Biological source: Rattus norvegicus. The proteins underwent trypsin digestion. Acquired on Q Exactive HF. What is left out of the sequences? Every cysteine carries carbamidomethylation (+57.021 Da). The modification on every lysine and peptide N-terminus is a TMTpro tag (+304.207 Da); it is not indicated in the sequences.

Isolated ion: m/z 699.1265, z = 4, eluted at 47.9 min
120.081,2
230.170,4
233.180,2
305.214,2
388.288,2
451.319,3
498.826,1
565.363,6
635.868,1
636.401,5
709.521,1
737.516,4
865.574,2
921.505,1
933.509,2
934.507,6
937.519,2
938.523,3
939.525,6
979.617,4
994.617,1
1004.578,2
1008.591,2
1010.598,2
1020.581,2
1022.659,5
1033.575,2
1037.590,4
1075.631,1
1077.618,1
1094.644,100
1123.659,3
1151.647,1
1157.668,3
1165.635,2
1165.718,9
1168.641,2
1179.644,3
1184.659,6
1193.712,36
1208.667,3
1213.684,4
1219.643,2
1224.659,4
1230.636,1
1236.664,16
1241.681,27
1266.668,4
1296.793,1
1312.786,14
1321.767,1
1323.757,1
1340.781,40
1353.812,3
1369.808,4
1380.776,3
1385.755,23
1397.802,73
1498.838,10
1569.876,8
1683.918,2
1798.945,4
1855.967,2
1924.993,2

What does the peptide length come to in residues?
Residue count: 17.

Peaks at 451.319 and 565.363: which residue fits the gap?
Delta = 114.044; match: asparagine (N) (residue mass 114.043).

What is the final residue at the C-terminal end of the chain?
K = lysine.

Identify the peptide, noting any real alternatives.
KQEEFDIANN[Deamidated]GSSQANK
Assignment confidence: fairly confident, 95%
Close rivals: none found

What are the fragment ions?
imm. F (120.081); whole tag (305.214); y1 (451.319); y2 (565.363); b5^2 (635.868); y3 (636.401); a1 (709.521); b1 (737.516); b2 (865.574); y6 (938.523); b3 (994.617); b4 (1123.659); b6 (1385.755); b7 (1498.838); b8 (1569.876); b9 (1683.918); b10 (1798.945); b11 (1855.967); b12-H2O (1924.993)

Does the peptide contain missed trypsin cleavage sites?
Yes: after K1 (1 in all).

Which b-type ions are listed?
b1, b2, b3, b4, b5, b6, b7, b8, b9, b10 and b11.

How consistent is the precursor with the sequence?
The m/z should be 699.1263 in theory, so the error is +0.2 ppm.